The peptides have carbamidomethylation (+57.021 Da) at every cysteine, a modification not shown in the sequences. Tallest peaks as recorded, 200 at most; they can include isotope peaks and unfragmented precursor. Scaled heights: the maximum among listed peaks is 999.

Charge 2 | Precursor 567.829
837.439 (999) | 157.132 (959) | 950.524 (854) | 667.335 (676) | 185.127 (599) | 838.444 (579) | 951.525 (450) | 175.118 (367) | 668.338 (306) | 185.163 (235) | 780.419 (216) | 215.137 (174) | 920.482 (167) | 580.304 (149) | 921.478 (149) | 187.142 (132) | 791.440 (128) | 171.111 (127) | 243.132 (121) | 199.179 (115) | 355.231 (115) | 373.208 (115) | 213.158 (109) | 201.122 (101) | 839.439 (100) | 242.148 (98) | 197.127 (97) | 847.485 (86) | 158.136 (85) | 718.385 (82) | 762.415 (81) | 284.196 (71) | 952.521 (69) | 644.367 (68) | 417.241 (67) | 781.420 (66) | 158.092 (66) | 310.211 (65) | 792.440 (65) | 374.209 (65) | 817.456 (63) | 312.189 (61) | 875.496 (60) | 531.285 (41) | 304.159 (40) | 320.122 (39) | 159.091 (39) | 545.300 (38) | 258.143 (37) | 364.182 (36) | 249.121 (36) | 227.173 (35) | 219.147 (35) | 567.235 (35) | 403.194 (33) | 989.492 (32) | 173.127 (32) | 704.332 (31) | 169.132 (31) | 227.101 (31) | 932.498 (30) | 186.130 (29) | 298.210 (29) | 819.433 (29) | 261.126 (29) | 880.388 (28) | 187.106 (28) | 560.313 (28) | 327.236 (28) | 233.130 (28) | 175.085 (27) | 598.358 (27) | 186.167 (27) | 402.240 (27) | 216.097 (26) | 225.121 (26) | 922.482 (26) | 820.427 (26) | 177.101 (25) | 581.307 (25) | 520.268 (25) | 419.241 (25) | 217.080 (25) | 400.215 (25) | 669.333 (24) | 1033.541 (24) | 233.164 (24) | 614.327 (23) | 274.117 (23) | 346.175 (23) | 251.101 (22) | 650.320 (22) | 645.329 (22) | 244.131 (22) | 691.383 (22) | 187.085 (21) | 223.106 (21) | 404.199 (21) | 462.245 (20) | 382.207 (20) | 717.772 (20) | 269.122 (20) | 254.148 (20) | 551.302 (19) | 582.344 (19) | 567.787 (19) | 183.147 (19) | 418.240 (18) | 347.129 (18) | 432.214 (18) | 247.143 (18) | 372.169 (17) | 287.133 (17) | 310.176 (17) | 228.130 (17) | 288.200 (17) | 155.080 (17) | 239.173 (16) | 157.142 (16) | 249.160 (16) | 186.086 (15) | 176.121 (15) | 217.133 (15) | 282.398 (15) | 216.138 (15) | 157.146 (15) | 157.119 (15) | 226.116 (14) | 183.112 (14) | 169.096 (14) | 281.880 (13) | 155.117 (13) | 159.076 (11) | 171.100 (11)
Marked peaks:
ion	m/z
y1 +R	175.12
y2 +E	304.16
y3 +L	417.24
y4 +Y	580.30
y5 +S	667.34
y6 +I	780.42
y7 +G	837.44
y8 +L	950.52
b2 +AI	185.13
b3 +L	298.21
b4 +G	355.23
y1-NH3	158.09
y2-NH3	287.13
y3-NH3	400.22
y6-H2O	762.42
y7-H2O	819.43
a2	157.13
a4	327.24
int(LG)	171.11
int(IS-CO)	173.13
int(IS-H2O)	183.11
int(IL-CO)	199.18
int(IS)	201.12
int(LE-CO)	215.14
int(SY-CO)	223.11
int(LE-H2O)	225.12
int(IL)	227.17
int(LE)	243.13
int(SY)	251.10
int(GIS)	258.14
int(ILG)	284.20
int(ISY-H2O)	346.18
int(ISY)	364.18
y1 13C	176.12
b2 13C	186.13
int(LE-CO) 13C	216.14
y4 13C	581.31
y5 13C	668.34
y6 13C	781.42
y7 13C	838.44
y8 13C	951.53
y8 13C2	952.52
Plausible peptides: {"AILGISYLER": 0.99}
Modified residues: none

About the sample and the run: Cleaved with trypsin. These are HCD spectra acquired on Q Exactive.